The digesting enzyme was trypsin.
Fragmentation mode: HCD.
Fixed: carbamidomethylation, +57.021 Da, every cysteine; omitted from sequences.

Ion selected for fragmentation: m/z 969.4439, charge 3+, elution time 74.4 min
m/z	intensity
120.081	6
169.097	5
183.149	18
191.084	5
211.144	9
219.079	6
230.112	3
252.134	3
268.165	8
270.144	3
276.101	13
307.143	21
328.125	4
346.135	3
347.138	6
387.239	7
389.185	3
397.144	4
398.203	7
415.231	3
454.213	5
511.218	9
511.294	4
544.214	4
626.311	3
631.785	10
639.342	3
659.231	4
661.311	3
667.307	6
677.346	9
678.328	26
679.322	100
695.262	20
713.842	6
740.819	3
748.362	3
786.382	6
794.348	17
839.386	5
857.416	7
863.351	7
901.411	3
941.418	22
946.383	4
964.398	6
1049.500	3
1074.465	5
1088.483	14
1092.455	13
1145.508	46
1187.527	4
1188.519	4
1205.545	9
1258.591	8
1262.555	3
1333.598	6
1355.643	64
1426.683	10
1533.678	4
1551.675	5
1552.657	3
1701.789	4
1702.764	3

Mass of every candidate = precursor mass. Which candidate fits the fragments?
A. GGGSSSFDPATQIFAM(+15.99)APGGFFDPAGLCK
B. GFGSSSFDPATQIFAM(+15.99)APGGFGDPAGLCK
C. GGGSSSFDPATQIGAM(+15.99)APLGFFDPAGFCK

Answer: C (GGGSSSFDPATQIGAM(+15.99)APLGFFDPAGFCK). How many b and y ions match? 9 for A, 1 for B and 22 for C.

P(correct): 0.99
Annotation:
y2+: 307.143
y3+: 454.213
y6+: 679.322
y7+: 794.348
y8+: 941.418
y9+: 1088.483
y10+: 1145.508
y11+: 1258.591
y12+: 1355.643
y12++: 678.328
y13+: 1426.683
y13++: 713.842
y16+: 1701.789
b5+: 346.135
b8+: 695.262
b10+: 863.351
b11+: 964.398
b12+: 1092.455
b13+: 1205.545
b14+: 1262.555
b15+: 1333.598
b17+: 1551.675
y20-NH3++: 1049.500
b5-H2O+: 328.125
b11-H2O+: 946.383
b13-H2O+: 1187.527
b13-NH3+: 1188.519
PA internal: 169.097
PL-CO internal: 183.149
AM(+15.99)-CO internal: 191.084
PL internal: 211.144
AM(+15.99) internal: 219.079
TQ internal: 230.112
PAT-H2O internal: 252.134
PLG internal: 268.165
PAT internal: 270.144
GAM(+15.99) internal: 276.101
GAM(+15.99)A internal: 347.138
IGAM(+15.99) internal: 389.185
PATQ internal: 398.203
PLGF internal: 415.231
F immonium: 120.081